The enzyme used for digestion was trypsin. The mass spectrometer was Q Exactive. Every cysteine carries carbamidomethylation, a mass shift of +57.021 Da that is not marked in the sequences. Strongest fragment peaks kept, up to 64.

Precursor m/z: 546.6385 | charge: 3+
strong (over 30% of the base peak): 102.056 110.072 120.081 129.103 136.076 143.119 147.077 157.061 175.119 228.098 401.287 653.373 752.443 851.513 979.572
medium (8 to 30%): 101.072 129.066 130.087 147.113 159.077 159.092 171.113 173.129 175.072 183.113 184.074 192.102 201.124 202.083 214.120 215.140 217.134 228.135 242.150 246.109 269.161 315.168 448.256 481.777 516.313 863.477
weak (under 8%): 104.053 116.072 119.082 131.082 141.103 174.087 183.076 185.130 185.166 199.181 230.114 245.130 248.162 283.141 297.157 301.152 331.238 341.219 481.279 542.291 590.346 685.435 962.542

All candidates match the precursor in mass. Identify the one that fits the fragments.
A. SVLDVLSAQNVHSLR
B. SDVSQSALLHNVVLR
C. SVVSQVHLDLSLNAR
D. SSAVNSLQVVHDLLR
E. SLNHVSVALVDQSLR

Selected: D, SSAVNSLQVVHDLLR. Ion types: b and y; matched: 1 for A, 1 for B, 1 for C, 10 for D and 3 for E.

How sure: 0.99
Matched peaks:
101.072	Imm-Q
110.072	Imm-H
131.082	SA-CO internal
143.119	AV-CO internal
147.077	a2
157.061	b2-H2O
159.077	SA internal
171.113	AV internal
173.129	SL-CO internal
174.087	NS-CO internal
175.072	b2
175.119	y1
183.113	SL-H2O internal
201.124	SL internal
202.083	NS internal
214.120	VN internal
228.098	b3-H2O
228.135	QV internal
242.150	LQ internal
246.109	b3
283.141	VNS-H2O internal
297.157	NSL-H2O internal
301.152	VNS internal
315.168	NSL internal
341.219	LQV internal
401.287	y3
481.279	y8-H2O^2
481.777	y8-NH3^2
516.313	y4
590.346	y10^2
653.373	y5
752.443	y6
851.513	y7
962.542	y8-NH3
979.572	y8